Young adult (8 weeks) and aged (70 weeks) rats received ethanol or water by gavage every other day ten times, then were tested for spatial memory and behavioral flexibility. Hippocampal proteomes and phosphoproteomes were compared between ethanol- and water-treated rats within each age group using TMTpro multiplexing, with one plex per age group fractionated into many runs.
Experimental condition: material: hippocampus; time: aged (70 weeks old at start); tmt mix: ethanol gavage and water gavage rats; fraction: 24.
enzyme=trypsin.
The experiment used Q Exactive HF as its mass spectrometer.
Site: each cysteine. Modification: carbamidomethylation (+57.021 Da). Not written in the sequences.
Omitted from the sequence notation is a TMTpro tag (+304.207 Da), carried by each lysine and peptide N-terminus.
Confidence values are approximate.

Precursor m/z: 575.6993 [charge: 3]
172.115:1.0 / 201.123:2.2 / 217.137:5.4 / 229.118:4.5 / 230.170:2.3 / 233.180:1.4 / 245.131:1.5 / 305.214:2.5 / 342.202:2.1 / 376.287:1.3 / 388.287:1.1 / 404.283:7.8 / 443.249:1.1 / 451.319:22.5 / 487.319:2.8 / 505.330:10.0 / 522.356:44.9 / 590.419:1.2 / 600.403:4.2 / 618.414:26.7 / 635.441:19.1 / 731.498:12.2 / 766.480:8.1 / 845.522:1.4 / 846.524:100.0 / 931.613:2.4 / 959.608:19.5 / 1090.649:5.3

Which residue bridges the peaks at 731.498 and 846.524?
Taking the difference yields 115.026, in agreement with aspartate (D), residue mass 115.027.

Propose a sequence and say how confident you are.
* VTLLDIMIAK | 99%

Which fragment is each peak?
451.319: y1, 522.356: y2, 635.441: y3, 766.480: y4, 404.283: b1, 505.330: b2, 618.414: b3, 731.498: b4, 846.524: b5, 959.608: b6, 1090.649: b7, 487.319: b2-H2O, 600.403: b3-H2O, 376.287: a1, 590.419: a3, 931.613: a6, 201.123: int. LD-CO, 217.137: int. IM-CO, 229.118: int. LD, 245.131: int. IM, 342.202: int. LLD, 443.249: int. TLLD, 305.214: tag ion

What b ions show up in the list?
b1, b2, b3, b4, b5, b6 and b7.

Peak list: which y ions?
y1, y2, y3 and y4.

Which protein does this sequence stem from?
Ataxin-10 (Atxn10, Q9ER24), residues 244 to 253.